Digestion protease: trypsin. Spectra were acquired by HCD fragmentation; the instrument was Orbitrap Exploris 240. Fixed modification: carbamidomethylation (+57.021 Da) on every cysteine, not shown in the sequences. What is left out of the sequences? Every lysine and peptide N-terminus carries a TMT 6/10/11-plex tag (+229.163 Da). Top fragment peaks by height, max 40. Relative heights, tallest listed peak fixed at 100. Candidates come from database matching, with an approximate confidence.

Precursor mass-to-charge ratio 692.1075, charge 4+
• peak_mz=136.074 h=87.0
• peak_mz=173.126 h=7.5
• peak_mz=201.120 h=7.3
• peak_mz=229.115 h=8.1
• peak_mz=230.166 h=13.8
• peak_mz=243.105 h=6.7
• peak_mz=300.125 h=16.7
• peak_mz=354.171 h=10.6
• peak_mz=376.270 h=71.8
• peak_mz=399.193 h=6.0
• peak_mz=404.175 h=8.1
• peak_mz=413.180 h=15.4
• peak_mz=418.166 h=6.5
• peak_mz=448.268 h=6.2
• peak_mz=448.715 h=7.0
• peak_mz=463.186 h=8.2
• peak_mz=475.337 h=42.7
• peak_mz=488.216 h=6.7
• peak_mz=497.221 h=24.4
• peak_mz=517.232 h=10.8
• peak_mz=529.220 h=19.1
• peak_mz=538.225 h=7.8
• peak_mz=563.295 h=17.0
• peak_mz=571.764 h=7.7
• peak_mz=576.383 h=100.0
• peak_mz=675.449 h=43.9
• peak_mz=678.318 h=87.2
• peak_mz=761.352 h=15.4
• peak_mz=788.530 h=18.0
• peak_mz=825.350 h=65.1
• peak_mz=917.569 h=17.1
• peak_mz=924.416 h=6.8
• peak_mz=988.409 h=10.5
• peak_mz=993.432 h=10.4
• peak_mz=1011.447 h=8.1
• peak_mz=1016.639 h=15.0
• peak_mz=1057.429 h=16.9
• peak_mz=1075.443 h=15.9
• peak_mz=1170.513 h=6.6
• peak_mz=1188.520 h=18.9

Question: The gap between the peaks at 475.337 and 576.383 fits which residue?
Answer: The residue matching the gap of 101.046 is threonine (T), residue mass 101.048.

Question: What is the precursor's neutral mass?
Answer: Multiplying (m/z − 1.00728) by 4 gives a neutral mass of 2764.401 Da.

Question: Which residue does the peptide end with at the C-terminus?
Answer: Lysine [K].

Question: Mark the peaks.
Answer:
136.07 imm(Y)
173.13 SL-CO internal
201.12 SL internal
229.12 VE internal
230.17 intact tag
243.11 GNA internal
300.13 GGNA internal
376.27 y1
448.27 b2
475.34 y2
563.30 b3
576.38 y3
675.45 y4
678.32 b4
761.35 b5-CH4SO
788.53 y5
825.35 b5
917.57 y6
924.42 b6-CH4SO
988.41 b6
1011.45 b7-CH4SO
1016.64 y7
1057.43 b7-H2O
1075.44 b7
1170.51 b8-H2O
1188.52 b8

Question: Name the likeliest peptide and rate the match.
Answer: FADDM(ox)YSLYGGNAVVELVTVK
Est. probability: 99%

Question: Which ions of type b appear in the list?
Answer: b2, b3, b4, b5, b6, b7 and b8.

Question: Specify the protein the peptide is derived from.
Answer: Renin receptor (Atp6ap2, Q9CYN9), residues 248 to 268.